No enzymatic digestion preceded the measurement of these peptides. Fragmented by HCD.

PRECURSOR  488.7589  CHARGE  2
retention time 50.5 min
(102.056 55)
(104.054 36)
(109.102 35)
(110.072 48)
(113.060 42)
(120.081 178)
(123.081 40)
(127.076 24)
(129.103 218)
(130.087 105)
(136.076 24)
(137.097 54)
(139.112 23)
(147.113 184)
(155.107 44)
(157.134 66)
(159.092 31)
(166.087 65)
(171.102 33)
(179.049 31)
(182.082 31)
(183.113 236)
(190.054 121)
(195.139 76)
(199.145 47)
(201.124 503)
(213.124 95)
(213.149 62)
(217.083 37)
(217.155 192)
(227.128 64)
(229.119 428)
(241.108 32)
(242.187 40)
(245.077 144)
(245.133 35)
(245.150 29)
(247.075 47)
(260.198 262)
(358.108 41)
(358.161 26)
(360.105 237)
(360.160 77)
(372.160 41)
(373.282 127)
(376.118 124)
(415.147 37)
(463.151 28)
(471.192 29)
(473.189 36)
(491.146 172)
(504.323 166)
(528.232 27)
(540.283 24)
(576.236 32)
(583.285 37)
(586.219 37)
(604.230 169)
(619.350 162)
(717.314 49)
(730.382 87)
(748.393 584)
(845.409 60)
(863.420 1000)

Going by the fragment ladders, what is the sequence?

The precursor at m/z 488.7589 with charge 2+ has a neutral mass of 975.503 Da.

For the y series, read from the C-terminus and start from water plus a proton (19.018):
y1 147.113: +128.095 = K
y2 260.198: +113.085 = L/I
y3 373.282: +113.084 = L/I
y4 504.323: +131.041 = M
y5 619.350: +115.027 = D
y6 748.393: +129.043 = E
y7 863.420: +115.027 = D
Subtract the last y ion from the whole peptide (MH+): 113.09 = L/I

b ladder as read from the N-terminus, with a proton (1.007) as the base:
b2 229.119: +228.112 = maybe D + L/I, or E + V, or M + P; order not shown
b3 358.161: +129.042 = E
b4 473.189: +115.028 = D
b5 604.230: +131.041 = M
b6 717.314: +113.084 = L/I
Subtract the last b ion from the whole peptide (MH+, less water): 241.19 = maybe K + L/I; order not shown

The peptide LDEDMLLK is the match, with a theoretical mass of 975.495 Da. These steps cannot tell L from I.

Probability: 99%
Peak labels: 863.420 y7 | 748.393 y6 | 201.124 a2 | 229.119 b2 | 260.198 y2 | 360.105 int DED | 129.103 y1-H2O | 147.113 y1 | 491.146 int DEDM | 604.230 b5 | 504.323 y4 | 619.350 y5 | 245.077 int DE | 373.282 y3 | 376.118 int EDM | 130.087 y1-NH3 | 730.382 y6-H2O | 360.160 int DML | 845.409 y7-H2O | 102.056 imm. E | 717.314 b6 | 247.075 int DM | 358.108 int EDM-H2O | 242.187 y2-H2O | 586.219 b5-H2O | 217.083 int DE-CO | 473.189 b4 | 104.054 imm. M | 245.133 int ML | 576.236 a5 | 358.161 b3